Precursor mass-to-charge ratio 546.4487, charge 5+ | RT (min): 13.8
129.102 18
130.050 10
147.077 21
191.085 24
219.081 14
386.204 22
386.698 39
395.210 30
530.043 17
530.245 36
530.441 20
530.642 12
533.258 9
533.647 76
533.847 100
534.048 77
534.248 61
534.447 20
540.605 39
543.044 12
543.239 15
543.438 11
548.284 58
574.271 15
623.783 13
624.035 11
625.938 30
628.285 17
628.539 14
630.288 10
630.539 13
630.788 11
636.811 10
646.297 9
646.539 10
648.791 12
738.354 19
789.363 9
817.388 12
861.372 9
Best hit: M(ox)ASEREGSGSSGTGEQKEDQKEEKQ (90%)
Calculated mass: 2727.1890 Da
Error: +6.6 ppm
Cleavages seen: 7 of 24
Organism: Homo sapiens
Order not shown by the fragments: M1-A2, S3-S10, G12-T13, G14-D19, Q20-K21, E22-K24
Peaks accounted for: 130.050 -> y(1)-NH3, 147.077 -> y(1), 191.085 -> a(2), 219.081 -> b(2), 386.204 -> y(3)-H2O, 386.698 -> y(6)-NH3^2+, 395.210 -> y(6)^2+, 533.258 -> y(4), 533.647 -> precursor-CH4SO^5+, 533.847 -> precursor-CH4SO^5+ 13C, 534.048 -> precursor-CH4SO^5+ 13C2, 534.248 -> precursor-CH4SO^5+ 13C3, 543.044 -> precursor-NH3^5+, 574.271 -> y(15)^3+, 636.811 -> y(10)-NH3^2+, 738.354 -> y(12)^2+, 817.388 -> y(14)^2+

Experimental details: Origin (species): Homo sapiens. The sample: material: prostate tissue, FFPE radical prostatectomy; extract: whole cell protein extract, FASP digest; method: super-SILAC spike-in, SAX fractionation, Q Exactive. The method of fragmentation was HCD.